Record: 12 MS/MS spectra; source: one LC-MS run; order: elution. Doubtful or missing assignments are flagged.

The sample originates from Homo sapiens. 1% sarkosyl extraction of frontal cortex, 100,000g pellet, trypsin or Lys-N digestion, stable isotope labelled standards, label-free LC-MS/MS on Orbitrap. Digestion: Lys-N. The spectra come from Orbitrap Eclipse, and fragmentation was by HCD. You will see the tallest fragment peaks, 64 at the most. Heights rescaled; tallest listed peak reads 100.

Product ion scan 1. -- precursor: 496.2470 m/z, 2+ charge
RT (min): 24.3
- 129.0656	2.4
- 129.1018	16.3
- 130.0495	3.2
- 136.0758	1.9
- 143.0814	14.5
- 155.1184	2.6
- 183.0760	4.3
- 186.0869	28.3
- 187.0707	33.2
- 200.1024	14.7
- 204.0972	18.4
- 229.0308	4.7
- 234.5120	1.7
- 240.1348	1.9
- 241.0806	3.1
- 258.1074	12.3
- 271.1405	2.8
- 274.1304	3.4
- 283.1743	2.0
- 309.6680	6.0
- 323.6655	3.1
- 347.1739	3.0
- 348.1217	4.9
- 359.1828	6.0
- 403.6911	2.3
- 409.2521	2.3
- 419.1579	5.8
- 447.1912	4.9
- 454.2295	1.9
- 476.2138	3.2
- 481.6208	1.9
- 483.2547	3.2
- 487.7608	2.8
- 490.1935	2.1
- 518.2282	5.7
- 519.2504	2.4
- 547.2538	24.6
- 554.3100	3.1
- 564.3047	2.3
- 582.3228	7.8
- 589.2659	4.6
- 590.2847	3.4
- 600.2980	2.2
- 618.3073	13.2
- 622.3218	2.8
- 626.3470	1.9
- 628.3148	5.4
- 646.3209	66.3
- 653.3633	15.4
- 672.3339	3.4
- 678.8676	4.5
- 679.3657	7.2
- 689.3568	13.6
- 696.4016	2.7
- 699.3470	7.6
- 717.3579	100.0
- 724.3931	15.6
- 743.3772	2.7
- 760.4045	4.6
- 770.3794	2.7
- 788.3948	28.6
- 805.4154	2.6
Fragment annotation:
* 204.10 = y2
* 347.17 = b3
* 476.21 = b4
* 547.25 = b5
* 274.13 = b5++
* 646.32 = b6
* 323.67 = b6++
* 717.36 = b7
* 359.18 = b7++
* 788.39 = b8
* 186.09 = y2-H2O
* 187.07 = y2-NH3
* 258.11 = y3-NH3
* 283.17 = b3-CH4SO
* 483.25 = b5-CH4SO
* 582.32 = b6-CH4SO
* 628.31 = b6-H2O
* 653.36 = b7-CH4SO
* 699.35 = b7-H2O
* 724.39 = b8-CH4SO
* 770.38 = b8-H2O
* 760.40 = a8
* 143.08 = int(AA)
* 200.10 = int(AQ)
* 271.14 = int(AAQ)
* 348.12 = int(AM[Oxidation]E)
* 419.16 = int(AM[Oxidation]EA)
* 447.19 = int(M[Oxidation]EAV)
Candidate: KAM[Oxidation]EAVAAQG (near certain)
Modified residues: oxidation on M3
Formula: C40H70N12O15S

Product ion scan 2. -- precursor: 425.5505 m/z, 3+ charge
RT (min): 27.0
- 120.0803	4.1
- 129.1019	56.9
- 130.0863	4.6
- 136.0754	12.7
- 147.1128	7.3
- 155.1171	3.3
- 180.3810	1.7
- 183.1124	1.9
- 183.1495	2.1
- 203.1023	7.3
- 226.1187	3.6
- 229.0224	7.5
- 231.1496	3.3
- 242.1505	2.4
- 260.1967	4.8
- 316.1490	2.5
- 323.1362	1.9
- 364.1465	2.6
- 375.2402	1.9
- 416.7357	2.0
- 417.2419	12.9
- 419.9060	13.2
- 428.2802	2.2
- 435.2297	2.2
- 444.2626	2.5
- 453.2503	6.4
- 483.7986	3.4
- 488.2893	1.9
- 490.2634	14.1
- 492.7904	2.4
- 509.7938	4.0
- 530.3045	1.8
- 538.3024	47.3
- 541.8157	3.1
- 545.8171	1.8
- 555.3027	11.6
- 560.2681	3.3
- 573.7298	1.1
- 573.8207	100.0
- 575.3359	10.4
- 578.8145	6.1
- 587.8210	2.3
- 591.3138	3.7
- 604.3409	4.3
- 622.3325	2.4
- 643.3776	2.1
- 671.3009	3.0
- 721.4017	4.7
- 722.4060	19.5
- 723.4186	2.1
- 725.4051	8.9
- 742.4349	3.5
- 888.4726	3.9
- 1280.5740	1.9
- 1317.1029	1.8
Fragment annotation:
* 203.10 = y2
* 560.27 = y5
* 375.24 = b3
* 490.26 = b4
* 671.30 = y6-NH3
* 120.08 = imm F
Candidate: KVFDPQNDKPS (very likely)
Modified residues: none
Formula: C56H87N15O19

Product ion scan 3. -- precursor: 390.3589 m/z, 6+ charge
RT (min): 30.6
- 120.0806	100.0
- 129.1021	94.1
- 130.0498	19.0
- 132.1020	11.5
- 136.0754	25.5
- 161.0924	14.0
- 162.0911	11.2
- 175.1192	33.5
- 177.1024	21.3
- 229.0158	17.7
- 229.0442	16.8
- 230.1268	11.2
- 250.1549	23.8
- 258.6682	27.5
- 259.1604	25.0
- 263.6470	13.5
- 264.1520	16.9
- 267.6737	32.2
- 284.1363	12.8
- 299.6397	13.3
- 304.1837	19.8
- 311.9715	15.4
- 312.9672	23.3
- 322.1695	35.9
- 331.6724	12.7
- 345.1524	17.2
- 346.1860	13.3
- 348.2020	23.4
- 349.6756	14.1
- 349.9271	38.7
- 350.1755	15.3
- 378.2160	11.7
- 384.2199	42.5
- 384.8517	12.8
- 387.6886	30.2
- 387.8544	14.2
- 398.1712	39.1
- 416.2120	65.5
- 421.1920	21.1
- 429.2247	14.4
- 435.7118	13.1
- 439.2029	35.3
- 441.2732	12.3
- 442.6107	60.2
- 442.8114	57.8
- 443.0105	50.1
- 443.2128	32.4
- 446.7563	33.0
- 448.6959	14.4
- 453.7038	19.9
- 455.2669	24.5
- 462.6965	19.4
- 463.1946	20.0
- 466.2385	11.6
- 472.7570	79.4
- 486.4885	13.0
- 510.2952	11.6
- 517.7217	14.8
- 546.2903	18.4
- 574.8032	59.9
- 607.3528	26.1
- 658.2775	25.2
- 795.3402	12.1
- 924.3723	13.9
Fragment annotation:
* 175.12 = y1
* 230.13 = y3++
* 416.21 = y6++
* 472.76 = y7++
* 546.29 = y8++
* 574.80 = y9++
* 429.22 = y10+++
* 331.67 = b5-H2O++
* 453.70 = b7-NH3++
* 120.08 = imm F
Candidate: KHEERQDEHGFISREFHR (very likely)
Modified residues: none
Formula: C100H149N35O31

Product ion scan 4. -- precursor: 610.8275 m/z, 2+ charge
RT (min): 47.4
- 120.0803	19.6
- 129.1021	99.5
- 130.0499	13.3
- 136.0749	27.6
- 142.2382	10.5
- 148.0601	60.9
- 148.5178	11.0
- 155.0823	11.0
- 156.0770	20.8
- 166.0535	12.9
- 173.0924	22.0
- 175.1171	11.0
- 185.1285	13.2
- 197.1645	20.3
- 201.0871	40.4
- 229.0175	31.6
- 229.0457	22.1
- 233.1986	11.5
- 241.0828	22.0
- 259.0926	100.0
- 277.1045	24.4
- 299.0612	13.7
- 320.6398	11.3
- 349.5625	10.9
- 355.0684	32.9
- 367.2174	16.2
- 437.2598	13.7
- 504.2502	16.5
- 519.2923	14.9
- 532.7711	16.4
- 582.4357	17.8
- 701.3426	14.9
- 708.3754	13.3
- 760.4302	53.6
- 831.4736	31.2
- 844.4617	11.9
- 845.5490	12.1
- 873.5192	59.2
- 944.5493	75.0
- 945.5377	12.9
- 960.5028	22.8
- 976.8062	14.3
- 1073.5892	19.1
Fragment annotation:
* 148.06 = y1
* 277.10 = y2
* 519.29 = b4
* 760.43 = b6
* 873.52 = b7
* 437.26 = b7++
* 944.55 = b8
* 1073.59 = b9
* 130.05 = y1-H2O
* 259.09 = y2-H2O
* 173.09 = int(AE-CO)
* 185.13 = int(LA)
* 201.09 = int(AE)
* 120.08 = imm F
Candidate: KKFDQLLAEE (near certain)
Modified residues: none
Formula: C55H89N13O18

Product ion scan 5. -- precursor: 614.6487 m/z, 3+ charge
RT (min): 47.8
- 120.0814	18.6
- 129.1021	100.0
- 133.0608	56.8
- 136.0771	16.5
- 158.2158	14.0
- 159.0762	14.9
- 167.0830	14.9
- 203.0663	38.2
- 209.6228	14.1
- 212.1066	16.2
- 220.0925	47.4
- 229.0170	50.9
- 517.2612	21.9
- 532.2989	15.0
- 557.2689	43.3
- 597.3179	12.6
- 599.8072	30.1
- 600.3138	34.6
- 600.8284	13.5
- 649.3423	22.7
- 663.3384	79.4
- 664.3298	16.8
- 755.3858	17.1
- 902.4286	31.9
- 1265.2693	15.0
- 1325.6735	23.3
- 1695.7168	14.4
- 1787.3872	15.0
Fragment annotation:
* 133.06 = y1
* 220.09 = y2
* 517.26 = y5
* 902.43 = b9
* 557.27 = b11++
* 1325.67 = b13
* 663.34 = b13++
* 755.39 = b15++
* 203.07 = y2-NH3
* 159.08 = int(AS)
Candidate: KGASGTREDPNLVPSISN (very likely)
Modified residues: none
Formula: C76H128N24O29

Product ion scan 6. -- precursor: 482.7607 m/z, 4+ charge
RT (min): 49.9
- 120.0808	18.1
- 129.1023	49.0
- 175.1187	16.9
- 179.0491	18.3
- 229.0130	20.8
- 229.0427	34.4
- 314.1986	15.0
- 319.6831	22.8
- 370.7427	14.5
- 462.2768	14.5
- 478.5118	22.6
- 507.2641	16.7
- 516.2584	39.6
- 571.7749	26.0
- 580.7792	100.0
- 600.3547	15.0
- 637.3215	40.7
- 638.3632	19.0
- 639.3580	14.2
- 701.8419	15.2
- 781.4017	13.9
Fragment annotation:
* 175.12 = y1
* 516.26 = y8++
* 580.78 = y9++
* 637.32 = y10++
* 701.84 = y11++
* 571.77 = y9-H2O++
* 638.36 = b5-NH3
* 319.68 = b5-NH3++
Candidate: KRLQEIEELEREAER (very likely)
Modified residues: none
Formula: C80H138N26O29

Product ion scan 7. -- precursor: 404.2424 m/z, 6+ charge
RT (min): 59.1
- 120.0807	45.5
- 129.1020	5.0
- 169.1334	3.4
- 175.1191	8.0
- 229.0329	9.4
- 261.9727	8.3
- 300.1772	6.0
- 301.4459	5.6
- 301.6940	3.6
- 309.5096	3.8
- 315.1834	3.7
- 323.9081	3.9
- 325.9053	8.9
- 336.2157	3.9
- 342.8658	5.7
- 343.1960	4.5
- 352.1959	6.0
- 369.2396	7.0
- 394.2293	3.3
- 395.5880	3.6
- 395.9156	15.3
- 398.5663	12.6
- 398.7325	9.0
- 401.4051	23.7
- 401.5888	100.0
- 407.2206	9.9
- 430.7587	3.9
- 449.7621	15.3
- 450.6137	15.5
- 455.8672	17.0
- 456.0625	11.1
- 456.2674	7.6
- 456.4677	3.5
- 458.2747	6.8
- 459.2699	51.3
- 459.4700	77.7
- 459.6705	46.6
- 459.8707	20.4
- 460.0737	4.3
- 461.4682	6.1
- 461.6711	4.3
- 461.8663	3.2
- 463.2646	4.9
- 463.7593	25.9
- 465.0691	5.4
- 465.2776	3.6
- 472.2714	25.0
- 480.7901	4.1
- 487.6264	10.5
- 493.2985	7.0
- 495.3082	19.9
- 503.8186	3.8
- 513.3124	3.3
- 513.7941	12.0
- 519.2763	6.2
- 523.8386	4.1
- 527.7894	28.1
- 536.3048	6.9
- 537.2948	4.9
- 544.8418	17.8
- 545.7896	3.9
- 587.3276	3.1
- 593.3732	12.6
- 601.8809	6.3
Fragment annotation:
* 175.12 = y1
* 503.82 = y8++
* 336.22 = y8+++
* 369.24 = y9+++
* 601.88 = y10++
* 401.59 = y10+++
* 450.61 = y11+++
* 493.30 = y12+++
* 459.27 = b4
* 472.27 = b9++
* 315.18 = b9+++
* 536.30 = b10++
* 495.31 = y8-NH3++
* 544.84 = y9-NH3++
* 593.37 = y10-NH3++
* 343.20 = b6-NH3++
* 407.22 = b8-NH3++
* 463.26 = b9-H2O++
* 463.76 = b9-NH3++
* 527.79 = b10-NH3++
* 401.41 = p-NH3^6
* 120.08 = imm F
Candidate: KSRSSRAGLQFPVGRVHRLLR (very likely)
Modified residues: none
Formula: C105H182N40O26

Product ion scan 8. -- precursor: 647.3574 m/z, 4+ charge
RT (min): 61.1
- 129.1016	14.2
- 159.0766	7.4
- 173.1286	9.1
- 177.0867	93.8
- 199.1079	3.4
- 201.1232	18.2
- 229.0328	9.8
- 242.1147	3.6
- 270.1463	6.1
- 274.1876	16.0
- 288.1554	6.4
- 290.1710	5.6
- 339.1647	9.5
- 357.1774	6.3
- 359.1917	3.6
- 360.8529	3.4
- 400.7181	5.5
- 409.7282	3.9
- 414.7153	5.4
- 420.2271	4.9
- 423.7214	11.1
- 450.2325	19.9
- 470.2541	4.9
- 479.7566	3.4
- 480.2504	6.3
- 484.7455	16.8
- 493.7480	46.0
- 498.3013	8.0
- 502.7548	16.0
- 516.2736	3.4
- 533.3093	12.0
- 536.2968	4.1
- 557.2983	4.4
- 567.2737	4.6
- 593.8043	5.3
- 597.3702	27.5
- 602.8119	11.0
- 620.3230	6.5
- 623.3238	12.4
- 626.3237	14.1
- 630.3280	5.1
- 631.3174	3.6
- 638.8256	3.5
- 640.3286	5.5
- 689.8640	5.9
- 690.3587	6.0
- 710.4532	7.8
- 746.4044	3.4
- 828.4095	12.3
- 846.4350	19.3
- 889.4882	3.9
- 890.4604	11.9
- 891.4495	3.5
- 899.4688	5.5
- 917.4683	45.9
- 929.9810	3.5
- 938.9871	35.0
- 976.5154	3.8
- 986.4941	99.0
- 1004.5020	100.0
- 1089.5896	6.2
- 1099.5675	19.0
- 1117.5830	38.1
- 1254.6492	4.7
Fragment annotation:
* 274.19 = y2
* 623.32 = y5
* 640.33 = y11++
* 689.86 = y12++
* 746.40 = y13++
* 890.46 = y17++
* 938.99 = y18++
* 626.32 = y18+++
* 498.30 = b5
* 597.37 = b6
* 710.45 = b7
* 602.81 = y10-H2O++
* 631.32 = y11-H2O++
* 929.98 = y18-H2O++
Candidate: KGVVNVLPGSGSLVGQRLSDHPDVR (very likely)
Modified residues: none
Formula: C111H188N36O35
Likely interfering peptide: KYQLDPTASISA (2+, m/z 647.34): y2 177.09, y3 290.17, b3 420.23, b4 533.31, b7 846.44, b8 917.47, b9 1004.50, b10 1117.58

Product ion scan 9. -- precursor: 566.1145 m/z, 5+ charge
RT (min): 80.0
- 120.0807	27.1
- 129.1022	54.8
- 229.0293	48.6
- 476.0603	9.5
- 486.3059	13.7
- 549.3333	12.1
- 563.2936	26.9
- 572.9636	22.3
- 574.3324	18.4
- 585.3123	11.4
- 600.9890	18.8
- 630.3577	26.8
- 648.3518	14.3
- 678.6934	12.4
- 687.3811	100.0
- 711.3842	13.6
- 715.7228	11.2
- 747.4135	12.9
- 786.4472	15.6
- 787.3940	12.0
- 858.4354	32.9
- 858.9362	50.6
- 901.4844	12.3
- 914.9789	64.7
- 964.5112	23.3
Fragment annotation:
* 486.31 = y4
* 630.36 = y6
* 687.38 = y7
* 786.45 = y8
* 787.39 = b7
* 858.44 = b15++
* 914.98 = b16++
* 964.51 = b17++
* 858.94 = b15++ isotope
Candidate: KVLEDSDLKKSDIDEIVLVGGSTRIP (very likely)
Modified residues: none
Formula: C123H212N32O43

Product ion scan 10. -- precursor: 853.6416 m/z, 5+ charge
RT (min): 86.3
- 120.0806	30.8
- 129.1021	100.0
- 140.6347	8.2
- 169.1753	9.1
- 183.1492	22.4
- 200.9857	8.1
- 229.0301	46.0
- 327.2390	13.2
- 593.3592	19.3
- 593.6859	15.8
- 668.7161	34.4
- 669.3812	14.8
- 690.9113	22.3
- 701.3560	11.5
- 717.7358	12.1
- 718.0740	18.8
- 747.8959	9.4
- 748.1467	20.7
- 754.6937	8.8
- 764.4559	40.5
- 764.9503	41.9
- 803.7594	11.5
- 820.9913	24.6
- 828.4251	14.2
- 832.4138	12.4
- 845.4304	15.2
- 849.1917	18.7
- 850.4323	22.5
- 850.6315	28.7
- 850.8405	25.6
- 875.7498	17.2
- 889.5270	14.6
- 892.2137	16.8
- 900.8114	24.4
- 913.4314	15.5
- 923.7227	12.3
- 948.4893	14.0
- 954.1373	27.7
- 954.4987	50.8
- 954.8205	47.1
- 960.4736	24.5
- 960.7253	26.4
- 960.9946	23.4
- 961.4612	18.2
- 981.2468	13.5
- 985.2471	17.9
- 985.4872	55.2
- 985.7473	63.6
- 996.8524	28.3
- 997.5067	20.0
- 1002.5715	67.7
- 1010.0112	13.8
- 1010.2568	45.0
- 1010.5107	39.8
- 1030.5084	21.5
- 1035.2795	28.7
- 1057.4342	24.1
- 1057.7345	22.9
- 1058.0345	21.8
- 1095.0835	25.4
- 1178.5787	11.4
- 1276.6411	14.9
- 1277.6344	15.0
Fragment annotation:
* 690.91 = y13++
* 764.46 = y14++
* 820.99 = y15++
* 889.53 = y16++
* 593.36 = y16+++
* 1002.57 = y18++
* 668.72 = y18+++
* 717.74 = y19+++
* 803.76 = y22+++
* 900.81 = y25+++
* 996.85 = y27+++
* 327.24 = b3
* 701.36 = b6
* 1030.51 = b10
* 1276.64 = b12
* 120.08 = imm F
* 718.07 = y19+++ isotope
* 1277.63 = b12 isotope
Candidate: KVVVC[Carbamidomethyl]DNGTGFVKC[Carbamidomethyl]GYAGSNFPEHIFPALVGRPIIRSTT (very likely)
Modified residues: carbamidomethylation on C5 and carbamidomethylation on C14
Formula: C191H299N53O54S2

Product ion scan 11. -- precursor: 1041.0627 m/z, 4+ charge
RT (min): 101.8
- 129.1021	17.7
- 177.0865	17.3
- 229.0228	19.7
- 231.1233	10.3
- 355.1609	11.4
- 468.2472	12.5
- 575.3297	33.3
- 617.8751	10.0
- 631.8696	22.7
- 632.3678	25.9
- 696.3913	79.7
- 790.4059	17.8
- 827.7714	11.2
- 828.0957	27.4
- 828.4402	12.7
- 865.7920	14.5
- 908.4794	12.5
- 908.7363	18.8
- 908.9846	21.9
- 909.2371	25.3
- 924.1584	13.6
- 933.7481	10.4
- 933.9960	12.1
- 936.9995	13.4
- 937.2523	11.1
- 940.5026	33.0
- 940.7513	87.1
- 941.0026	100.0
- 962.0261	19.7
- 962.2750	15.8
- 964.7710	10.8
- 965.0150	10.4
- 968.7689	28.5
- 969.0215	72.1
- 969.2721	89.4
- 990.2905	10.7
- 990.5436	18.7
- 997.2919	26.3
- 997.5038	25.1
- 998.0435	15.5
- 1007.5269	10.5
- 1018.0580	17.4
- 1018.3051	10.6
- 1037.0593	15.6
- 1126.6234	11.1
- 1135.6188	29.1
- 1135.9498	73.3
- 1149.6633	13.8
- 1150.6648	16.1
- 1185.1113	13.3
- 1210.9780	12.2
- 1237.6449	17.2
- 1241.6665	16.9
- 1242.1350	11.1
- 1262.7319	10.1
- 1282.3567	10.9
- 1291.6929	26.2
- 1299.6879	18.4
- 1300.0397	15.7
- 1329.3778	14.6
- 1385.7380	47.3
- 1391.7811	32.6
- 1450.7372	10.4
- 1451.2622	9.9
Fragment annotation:
* 177.09 = y2
* 1385.74 = y24++
* 924.16 = y24+++
* 1149.66 = b10
* 575.33 = b10++
* 1262.73 = b11
* 631.87 = b11++
* 1391.78 = b12
* 696.39 = b12++
* 908.48 = b24+++
* 1135.62 = b29+++
* 1210.98 = b31+++
* 355.16 = int(PEQ)
* 468.25 = int(PEQL)
* 632.37 = b11++ isotope
* 1135.95 = b29+++ isotope
* 1150.66 = b10 isotope
Candidate: KHVPRAVFVDLEPTVIDEVRTGTYRQLFHPEQLITG (toss-up)

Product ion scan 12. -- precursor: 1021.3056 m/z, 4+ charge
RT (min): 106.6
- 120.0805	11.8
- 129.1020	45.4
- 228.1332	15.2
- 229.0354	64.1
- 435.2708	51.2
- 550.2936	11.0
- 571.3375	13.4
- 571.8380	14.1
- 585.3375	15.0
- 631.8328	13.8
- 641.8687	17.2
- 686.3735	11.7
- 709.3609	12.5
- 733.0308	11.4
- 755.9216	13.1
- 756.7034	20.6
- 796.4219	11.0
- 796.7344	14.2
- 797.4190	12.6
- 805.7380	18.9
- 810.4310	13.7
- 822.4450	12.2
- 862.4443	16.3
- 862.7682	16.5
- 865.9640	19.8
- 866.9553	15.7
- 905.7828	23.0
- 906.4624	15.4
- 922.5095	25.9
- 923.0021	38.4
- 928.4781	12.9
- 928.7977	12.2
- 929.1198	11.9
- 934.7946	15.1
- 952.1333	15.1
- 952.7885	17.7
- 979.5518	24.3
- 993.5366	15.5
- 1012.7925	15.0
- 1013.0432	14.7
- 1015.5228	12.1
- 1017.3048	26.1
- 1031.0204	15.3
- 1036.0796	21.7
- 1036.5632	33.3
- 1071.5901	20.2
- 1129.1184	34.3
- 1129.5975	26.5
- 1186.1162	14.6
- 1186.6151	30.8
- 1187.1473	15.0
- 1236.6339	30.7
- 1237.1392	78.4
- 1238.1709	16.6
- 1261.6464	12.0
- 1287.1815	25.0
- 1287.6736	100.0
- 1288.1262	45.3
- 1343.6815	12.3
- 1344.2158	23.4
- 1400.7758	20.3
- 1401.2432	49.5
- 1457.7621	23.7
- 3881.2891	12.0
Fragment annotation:
* 435.27 = y3
* 550.29 = y4
* 1261.65 = y11
* 865.96 = y15++
* 922.51 = y16++
* 1036.08 = y18++
* 1071.59 = y19++
* 1186.12 = y21++
* 1236.63 = y22++
* 1287.18 = y23++
* 686.37 = b6
* 585.34 = b10++
* 641.87 = b11++
* 709.36 = b19+++
* 822.45 = b22+++
* 1129.60 = y10-H2O
* 120.08 = imm F
* 1186.62 = y21++ isotope
* 1237.14 = y22++ isotope
Candidate: KTIDDLKNQILNLTTDNANILLQIDNARLAADDFRL (very likely)
Modified residues: none
Formula: C177H297N51O59